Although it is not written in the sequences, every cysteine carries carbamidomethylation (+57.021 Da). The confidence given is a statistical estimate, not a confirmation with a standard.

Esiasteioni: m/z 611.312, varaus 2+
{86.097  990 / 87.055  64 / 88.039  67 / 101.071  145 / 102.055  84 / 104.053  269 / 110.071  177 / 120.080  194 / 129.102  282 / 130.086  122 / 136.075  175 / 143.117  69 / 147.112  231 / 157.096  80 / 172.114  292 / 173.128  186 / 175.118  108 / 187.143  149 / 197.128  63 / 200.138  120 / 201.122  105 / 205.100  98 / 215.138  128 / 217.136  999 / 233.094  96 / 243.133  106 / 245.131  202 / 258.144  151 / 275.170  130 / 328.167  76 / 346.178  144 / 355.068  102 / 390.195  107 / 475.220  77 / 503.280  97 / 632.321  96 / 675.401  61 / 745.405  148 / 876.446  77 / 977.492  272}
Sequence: MITMLEIDQK (confidence 0.99)
Bonds covered: 8 of 9
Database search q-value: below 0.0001
From protein: Spermine synthase (SMS, A0A671TST9)
Precursor neutral mass: 1220.609 Da
Assigned peaks: {"217.136": "a2", "86.097": "imm. L/I", "129.102": "y1-H2O", "977.492": "y8", "104.053": "imm. M", "147.112": "y1", "245.131": "b2", "258.144": "y2-NH3", "187.143": "int(IT-CO)", "745.405": "y6", "101.071": "imm. Q", "346.178": "b3", "275.170": "y2", "215.138": "int(IT)", "130.086": "y1-NH3", "390.195": "y3", "243.133": "int(LE)", "205.100": "int(TM-CO)", "503.280": "y4", "233.094": "int(TM)", "632.321": "y5", "102.055": "imm. E", "475.220": "int(TMLE)", "876.446": "y7", "328.167": "b3-H2O", "88.039": "imm. D", "197.128": "int(IT-H2O)"}

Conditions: Sample origin: Sparus aurata. The sample: material: skin mucus; treatment: hypoxia. Proteins were digested with trypsin. These spectra were measured on Q Exactive.